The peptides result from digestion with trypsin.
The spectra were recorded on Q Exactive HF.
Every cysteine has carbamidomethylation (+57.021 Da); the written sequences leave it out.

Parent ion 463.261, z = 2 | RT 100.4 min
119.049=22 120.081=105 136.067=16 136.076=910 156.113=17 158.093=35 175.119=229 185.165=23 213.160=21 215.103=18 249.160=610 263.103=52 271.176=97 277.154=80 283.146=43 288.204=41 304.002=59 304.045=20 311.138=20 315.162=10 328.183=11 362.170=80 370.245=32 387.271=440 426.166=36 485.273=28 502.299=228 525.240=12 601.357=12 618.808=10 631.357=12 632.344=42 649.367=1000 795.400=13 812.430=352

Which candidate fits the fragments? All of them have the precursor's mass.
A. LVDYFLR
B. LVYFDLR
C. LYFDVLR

(C)
Totals of matched b and y ions: 5 for A, 4 for B and 7 for C.

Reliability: very strong, 99%
Peak labels: 120.081: imm. F, 136.076: imm. Y, 158.093: y(1)-NH3, 175.119: y(1), 185.165: int. VL-CO, 213.160: int. VL, 215.103: int. DV, 249.160: a(2), 263.103: int. FD, 271.176: y(2)-NH3, 277.154: b(2), 283.146: int. YF-CO, 288.204: y(2), 311.138: int. YF, 362.170: int. FDV, 370.245: y(3)-NH3, 387.271: y(3), 426.166: int. YFD, 485.273: y(4)-NH3, 502.299: y(4), 631.357: y(5)-H2O, 632.344: y(5)-NH3, 649.367: y(5), 795.400: y(6)-NH3, 812.430: y(6)